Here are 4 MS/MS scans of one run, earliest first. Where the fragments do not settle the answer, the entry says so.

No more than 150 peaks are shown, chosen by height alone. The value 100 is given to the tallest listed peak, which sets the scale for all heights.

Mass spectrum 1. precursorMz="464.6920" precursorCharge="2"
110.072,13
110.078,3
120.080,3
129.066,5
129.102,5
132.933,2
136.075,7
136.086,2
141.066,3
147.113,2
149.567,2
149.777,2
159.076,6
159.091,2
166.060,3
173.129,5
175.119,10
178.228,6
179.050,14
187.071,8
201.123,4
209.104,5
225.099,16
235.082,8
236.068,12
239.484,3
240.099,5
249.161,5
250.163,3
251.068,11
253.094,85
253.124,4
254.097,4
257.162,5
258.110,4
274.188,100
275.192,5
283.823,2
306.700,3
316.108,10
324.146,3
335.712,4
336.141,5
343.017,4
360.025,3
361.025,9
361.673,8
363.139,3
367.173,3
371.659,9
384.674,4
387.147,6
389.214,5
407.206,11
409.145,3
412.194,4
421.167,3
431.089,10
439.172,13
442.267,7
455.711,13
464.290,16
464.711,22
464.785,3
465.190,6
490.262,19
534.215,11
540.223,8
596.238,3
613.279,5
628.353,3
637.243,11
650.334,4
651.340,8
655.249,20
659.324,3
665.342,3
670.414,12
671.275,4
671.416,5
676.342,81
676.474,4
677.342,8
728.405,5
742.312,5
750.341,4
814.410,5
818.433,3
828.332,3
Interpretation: GEAHFAHC[Carbamidomethyl]
How sure: 99%
Elemental formula: C39H53N13O12S
Monoisotopic mass: 927.3657 Da
Error: +4.0 ppm
Measured neutral mass: 927.369 Da
Explained peaks: immonium H 110.072, immonium F 120.080, a2 159.076, y1 179.050, b2 187.071, b3-H2O 240.099, b3 258.110, y2 316.108, y5++ 336.141, y6++ 371.659, y3 387.147, y4 534.215, b6 613.279, y5 671.275, y6 742.312, b7 750.341

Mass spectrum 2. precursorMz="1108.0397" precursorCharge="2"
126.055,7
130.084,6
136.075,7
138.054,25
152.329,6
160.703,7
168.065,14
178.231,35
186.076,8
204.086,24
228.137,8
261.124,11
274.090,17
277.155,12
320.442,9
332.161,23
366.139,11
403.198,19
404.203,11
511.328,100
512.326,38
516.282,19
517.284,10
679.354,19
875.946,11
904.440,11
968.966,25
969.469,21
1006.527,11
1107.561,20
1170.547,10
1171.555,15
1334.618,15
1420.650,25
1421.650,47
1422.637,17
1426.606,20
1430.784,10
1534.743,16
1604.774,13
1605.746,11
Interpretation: IYPYAAISYEDWN[Deamidated]DPPAVK picked at isotope +2
How sure: 45%
Lower-ranked matches: IYPYAAISYEDWNDPPAVK picked at isotope +3 (45%)
Deamidation and a 13C precursor both add about 1 Da.
Measured neutral mass: 2214.065 Da (M+2 peak)
Explained peaks, taking the likeliest candidate: y1-NH3 130.084, immonium Y 136.075, b2 277.155, int PYA 332.161, int PYAA 403.198, int PYAA iso1 404.203, y5 511.328, int PYAAI 516.282, int PYAAI iso1 517.284, b6 679.354, y17++ 968.966, y17++ iso1 969.469, b10 1171.555, y11 1334.618, y12 1421.650, y13 1534.743, y14 1605.746

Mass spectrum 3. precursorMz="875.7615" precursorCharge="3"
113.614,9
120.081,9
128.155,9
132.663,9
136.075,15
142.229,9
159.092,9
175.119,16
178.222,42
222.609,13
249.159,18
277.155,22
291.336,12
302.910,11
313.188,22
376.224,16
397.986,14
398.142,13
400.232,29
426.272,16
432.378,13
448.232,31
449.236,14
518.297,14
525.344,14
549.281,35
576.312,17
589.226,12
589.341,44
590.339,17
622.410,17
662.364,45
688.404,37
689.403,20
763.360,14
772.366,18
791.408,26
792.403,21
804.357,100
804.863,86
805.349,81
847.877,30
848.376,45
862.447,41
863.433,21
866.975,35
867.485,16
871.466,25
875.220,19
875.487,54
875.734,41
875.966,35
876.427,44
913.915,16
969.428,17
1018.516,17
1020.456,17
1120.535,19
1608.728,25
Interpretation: LYVAAAVIESPGGEM[Oxidation]EEAELTSWR picked at isotope +1
How sure: 95%
Lower-ranked matches: LYVAAAVIESP[Oxidation]GGEMEEAELTSWR picked at isotope +1 (5%)
The fragments leave the site open.
Elemental formula: C115H178N28O40S
Monoisotopic mass: 2623.2476 Da
Measured neutral mass: 2624.263 Da (M+1 peak)
Explained peaks, taking the likeliest candidate: immonium Y 136.075, immonium W 159.092, y1 175.119, a2 249.159, b2 277.155, int VAAA 313.188, b3 376.224, y3 448.232, y3 iso1 449.236, b5 518.297, y4 549.281, b6 589.341, b6 iso1 590.339, y5 662.364, b7 688.404, b7 iso1 689.403, y6 791.408, y14++ 804.357, y14++ iso1 804.863, y15++ 847.877, y15++ iso1 848.376, y7 862.447, y9 1120.535

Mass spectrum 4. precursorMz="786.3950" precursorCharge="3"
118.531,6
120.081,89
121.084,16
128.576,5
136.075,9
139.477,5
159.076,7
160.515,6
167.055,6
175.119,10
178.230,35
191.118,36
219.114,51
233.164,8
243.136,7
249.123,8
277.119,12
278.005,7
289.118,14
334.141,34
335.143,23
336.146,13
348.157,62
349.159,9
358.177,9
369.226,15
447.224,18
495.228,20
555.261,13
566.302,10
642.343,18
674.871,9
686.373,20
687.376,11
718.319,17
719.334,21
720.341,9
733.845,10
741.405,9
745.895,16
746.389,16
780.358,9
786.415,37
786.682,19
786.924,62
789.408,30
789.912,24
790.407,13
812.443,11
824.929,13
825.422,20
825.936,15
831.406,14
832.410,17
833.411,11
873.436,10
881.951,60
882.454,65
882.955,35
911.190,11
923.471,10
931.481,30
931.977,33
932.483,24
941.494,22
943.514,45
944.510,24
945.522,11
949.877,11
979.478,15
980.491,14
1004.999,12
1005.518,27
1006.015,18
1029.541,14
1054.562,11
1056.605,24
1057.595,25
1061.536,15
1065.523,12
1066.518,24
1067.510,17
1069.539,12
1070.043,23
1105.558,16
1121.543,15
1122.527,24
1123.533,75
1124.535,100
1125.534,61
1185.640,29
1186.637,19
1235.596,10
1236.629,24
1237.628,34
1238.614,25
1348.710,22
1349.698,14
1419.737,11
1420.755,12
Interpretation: FAEFVNASAAYELGTVHNLFR picked at isotope +1
How sure: 40%
Lower-ranked matches: FAEFVN[Deamidated]ASAAYELGTVHNLFR (20%)
Deamidation and a 13C precursor both add about 1 Da.
Measured neutral mass: 2356.163 Da (M+1 peak)
Explained peaks, taking the likeliest candidate: immonium F 120.081, immonium F iso1 121.084, immonium Y 136.075, y1 175.119, a2 191.118, b2 219.114, b3 348.157, b3 iso1 349.159, int AEFV 447.224, b4 495.228, y5 686.373, y5 iso1 687.376, y13++ 745.895, y14++ 789.408, y14++ iso1 789.912, y14++ iso2 790.407, y15++ 824.929, y16-NH3++ 873.436, y16++ 881.951, y16++ iso1 882.454, y16++ iso2 882.955, y17++ 931.481, y17++ iso1 931.977, y17++ iso2 932.483, y8 943.514, y8 iso1 944.510, y18++ 1004.999, y9 1056.605, y19++ 1069.539, y19++ iso1 1070.043, y10 1185.640, y10 iso1 1186.637, y11 1348.710, y12 1419.737

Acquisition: The proteins underwent trypsin digestion. Spectra were acquired by HCD fragmentation; the instrument was Orbitrap Fusion Lumos.